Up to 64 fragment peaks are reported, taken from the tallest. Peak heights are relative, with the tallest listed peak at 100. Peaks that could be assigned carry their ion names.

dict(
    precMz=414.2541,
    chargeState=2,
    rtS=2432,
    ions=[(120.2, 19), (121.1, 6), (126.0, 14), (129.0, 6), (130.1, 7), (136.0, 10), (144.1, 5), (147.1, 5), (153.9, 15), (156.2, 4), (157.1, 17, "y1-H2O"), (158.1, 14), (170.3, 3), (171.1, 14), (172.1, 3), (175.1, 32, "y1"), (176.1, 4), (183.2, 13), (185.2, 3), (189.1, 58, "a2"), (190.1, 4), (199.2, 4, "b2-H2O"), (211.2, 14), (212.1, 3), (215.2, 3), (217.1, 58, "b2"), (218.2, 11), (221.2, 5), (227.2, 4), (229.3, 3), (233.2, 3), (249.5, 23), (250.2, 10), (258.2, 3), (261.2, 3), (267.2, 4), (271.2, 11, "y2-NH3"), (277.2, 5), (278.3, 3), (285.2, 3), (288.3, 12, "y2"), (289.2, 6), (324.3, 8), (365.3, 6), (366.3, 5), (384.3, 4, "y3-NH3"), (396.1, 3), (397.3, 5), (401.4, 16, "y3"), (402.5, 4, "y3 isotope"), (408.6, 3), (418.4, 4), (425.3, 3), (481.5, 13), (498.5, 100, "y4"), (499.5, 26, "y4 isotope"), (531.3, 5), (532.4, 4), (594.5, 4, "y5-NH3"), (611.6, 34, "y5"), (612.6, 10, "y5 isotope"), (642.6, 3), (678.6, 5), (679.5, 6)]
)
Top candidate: SELPLLR
Estimated confidence: confident
Chemical formula: C37H66N10O11
Mass error: +2.9 ppm
Backbone bonds with an ion: 5 of 6
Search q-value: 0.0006
From protein: Dopey family member 2 (DOPEY2, A0A0B8RTR8)
Position in protein: 2218-2224
Observed mass: 826.494 Da
Order taken from the database: S1-E2

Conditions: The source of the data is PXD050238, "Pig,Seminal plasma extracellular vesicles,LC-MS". In terms of species, the sample is from Sus scrofa domesticus. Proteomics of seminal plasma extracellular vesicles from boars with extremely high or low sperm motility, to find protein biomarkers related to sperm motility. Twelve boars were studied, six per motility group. The sample: strain: Yorkshire; material: seminal plasma extracellular vesicles; extract: ultracentrifugation-isolated vesicles, urea lysis, FASP trypsin digest. The proteins were cleaved with trypsin. MS2 spectra: HCD, acquired on Orbitrap Fusion. Fragment masses are of low resolution, good to about 0.5 m/z.